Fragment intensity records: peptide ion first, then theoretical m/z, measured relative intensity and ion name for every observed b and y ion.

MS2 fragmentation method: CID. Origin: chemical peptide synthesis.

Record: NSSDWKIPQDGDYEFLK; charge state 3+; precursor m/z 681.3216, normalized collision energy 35
[202.082,3.1] b2
[204.136,0.2] y3^2
[260.197,0.5] y2
[268.658,0.2] y4^2
[289.114,0.8] b3
[350.189,0.4] y5^2
[404.141,2.7] b4
[407.265,1.9] y3
[416.203,0.6] b7^2
[436.213,0.6] y7^2
[464.730,1.7] b8^2
[493.727,1.7] y8^2
[528.759,1.5] b9^2
[536.308,1.0] y4
[557.756,1.8] y9^2
[586.273,2.8] b10^2
[590.221,3.5] b5
[606.283,65.6] y10^2
[614.783,3.5] b11^2
[662.825,48.9] y11^2
[672.297,19.1] b12^2
[699.371,4.0] y5
[718.315,3.1] b6
[726.872,15.2] y12^2
[814.398,7.9] y6
[818.350,1.1] b14^2
[819.912,35.1] y13^2
[831.400,18.4] b7
[871.420,8.2] y7
[877.425,47.7] y14^2
[891.884,1.3] b15^2
[920.941,100.0] y15^2
[928.452,0.5] b8
[948.426,1.9] b16^2
[964.457,4.2] y16^2
[986.447,10.0] y8
[1056.511,0.8] b9
[1114.505,1.3] y9
[1171.538,0.1] b10
[1211.558,4.3] y10
[1324.642,0.6] y11
[1452.737,0.1] y12

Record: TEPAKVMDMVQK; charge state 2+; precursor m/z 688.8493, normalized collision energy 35
[231.098,1.9] b2
[275.171,1.7] y2
[328.150,0.5] b3
[374.240,1.2] y3
[376.177,0.4] y6^2
[379.199,0.5] b7^2
[399.187,1.0] b4
[436.713,0.5] b8^2
[489.759,3.1] y8^2
[502.233,0.6] b9^2
[505.280,18.9] y4
[525.278,1.6] y9^2
[527.282,2.3] b5
[551.767,0.3] b10^2
[573.804,100.0] y10^2
[615.797,1.8] b11^2
[620.307,2.8] y5
[626.351,4.2] b6
[638.325,1.3] y11^2
[751.348,9.9] y6
[757.391,1.3] b7
[850.416,12.4] y7
[872.418,13.8] b8
[978.511,4.6] y8
[1003.459,1.3] b9
[1049.548,2.3] y9
[1102.527,3.1] b10
[1146.601,9.5] y10
[1230.586,2.2] b11
[1275.644,0.1] y11

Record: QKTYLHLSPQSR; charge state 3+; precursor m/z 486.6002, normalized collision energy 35
[175.119,5.3] y1
[244.135,24.1] y4^2
[257.161,1.4] b2
[261.140,0.6] b4^2
[262.151,3.8] y2
[287.651,3.6] y5^2
[344.193,6.9] y6^2
[358.208,1.3] b3
[386.211,8.6] b6^2
[390.210,4.5] y3
[412.722,35.9] y7^2
[442.753,13.8] b7^2
[469.264,36.5] y8^2
[486.269,1.1] b8^2
[487.262,41.3] y4
[550.796,43.9] y9^2
[574.294,100.0] y5
[601.320,87.5] y10^2
[634.356,1.5] b5
[642.341,1.0] b11^2
[665.367,5.4] y11^2
[687.378,65.0] y6
[771.415,5.2] b6
[824.437,3.4] y7
[884.499,0.5] b7
[937.521,0.2] y8
[971.531,0.4] b8
[1196.642,0.1] b10

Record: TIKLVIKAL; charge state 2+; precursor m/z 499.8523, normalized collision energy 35
[203.139,6.7] y2
[215.139,6.7] b2
[272.197,0.8] y5^2
[278.197,0.3] b5^2
[331.234,8.1] y3
[334.739,1.2] b6^2
[343.234,3.1] b3
[392.786,37.0] y7^2
[398.786,3.3] b7^2
[434.305,100.0] b8^2
[444.318,9.9] y4
[449.328,3.1] y8^2
[456.318,14.0] b4
[543.386,9.9] y5
[555.386,8.3] b5
[656.471,18.0] y6
[668.471,25.7] b6
[784.565,16.5] y7
[796.565,13.5] b7
[867.603,49.3] b8

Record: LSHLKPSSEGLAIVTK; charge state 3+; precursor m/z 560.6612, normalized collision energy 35
[174.118,0.2] y3^2
[201.123,5.5] b2
[226.137,1.6] b4^2
[230.660,6.8] y4^2
[248.160,21.2] y2
[266.179,0.5] y5^2
[290.184,3.3] b5^2
[322.721,2.0] y6^2
[338.182,31.2] b3
[338.711,31.2] b6^2
[347.229,19.3] y3
[351.231,2.2] y7^2
[382.227,5.8] b7^2
[425.743,7.6] b8^2
[451.266,26.8] b4
[460.313,26.8] y4
[490.264,1.0] b9^2
[502.785,2.1] y10^2
[518.775,15.8] b10^2
[531.350,72.6] y5
[551.311,30.7] y11^2
[575.317,34.3] b11^2
[579.361,11.6] b5
[610.835,35.4] b12^2
[615.359,46.9] y12^2
[644.434,24.8] y6
[667.377,44.1] b13^2
[671.901,58.2] y13^2
[676.414,3.8] b6
[701.456,100.0] y7
[716.912,13.0] b14^2
[740.430,53.9] y14^2
[763.446,6.5] b7
[767.435,15.6] b15^2
[783.946,16.4] y15^2
[830.498,17.0] y8
[850.478,5.7] b8
[917.530,12.2] y9
[979.521,3.8] b9
[1004.562,4.8] y10
[1036.542,4.0] b10
[1101.615,34.8] y11
[1149.626,1.5] b11
[1220.663,2.4] b12
[1229.710,3.0] y12
[1333.747,0.9] b13
[1342.794,0.3] y13
[1432.816,0.1] b14

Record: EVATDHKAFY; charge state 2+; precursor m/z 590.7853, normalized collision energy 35
[182.081,4.7] y1
[229.118,6.4] b2
[300.155,4.0] b3
[327.148,0.7] b6^2
[329.150,27.8] y2
[333.174,1.8] y5^2
[390.687,4.0] y6^2
[391.196,0.3] b7^2
[400.187,2.6] y3
[401.203,1.1] b4
[426.714,2.8] b8^2
[441.211,11.4] y7^2
[476.730,100.0] y8^2
[500.248,47.9] b9^2
[516.230,5.0] b5
[526.264,19.1] y9^2
[528.282,16.2] y4
[653.289,5.5] b6
[665.341,21.9] y5
[780.367,16.9] y6
[781.384,12.0] b7
[852.421,14.2] b8
[881.415,19.6] y7
[952.452,25.6] y8
[999.489,4.4] b9